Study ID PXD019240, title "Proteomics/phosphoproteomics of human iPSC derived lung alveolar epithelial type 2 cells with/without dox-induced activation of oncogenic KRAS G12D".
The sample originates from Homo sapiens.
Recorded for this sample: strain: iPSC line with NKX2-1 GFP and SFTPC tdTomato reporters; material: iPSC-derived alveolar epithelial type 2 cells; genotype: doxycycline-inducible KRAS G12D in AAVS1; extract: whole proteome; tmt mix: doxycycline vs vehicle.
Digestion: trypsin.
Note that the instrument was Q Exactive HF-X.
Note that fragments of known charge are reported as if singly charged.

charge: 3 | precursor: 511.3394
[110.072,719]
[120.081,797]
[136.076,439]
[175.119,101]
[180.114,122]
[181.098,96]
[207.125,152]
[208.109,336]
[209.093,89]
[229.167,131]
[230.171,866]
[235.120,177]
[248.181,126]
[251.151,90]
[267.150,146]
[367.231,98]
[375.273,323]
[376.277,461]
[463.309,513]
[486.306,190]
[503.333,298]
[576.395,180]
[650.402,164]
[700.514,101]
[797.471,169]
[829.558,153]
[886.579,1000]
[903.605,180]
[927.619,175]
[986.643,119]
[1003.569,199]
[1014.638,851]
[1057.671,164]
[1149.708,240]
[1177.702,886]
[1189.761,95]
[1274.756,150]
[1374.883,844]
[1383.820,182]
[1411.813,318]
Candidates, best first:
- [TMT6plex]-IK[TMT6plex]EVEVK[TMT6plex] - 80%
- [TMT6plex]-K[TMT6plex]IELDVK[TMT6plex] - 5%
More than one peptide fits the precursor and some of the fragments.
Fragment matches for the first candidate:
230.171	cleaved tag
376.277	y1
1057.671	b5
829.558	b3
700.514	b2
1189.761	y6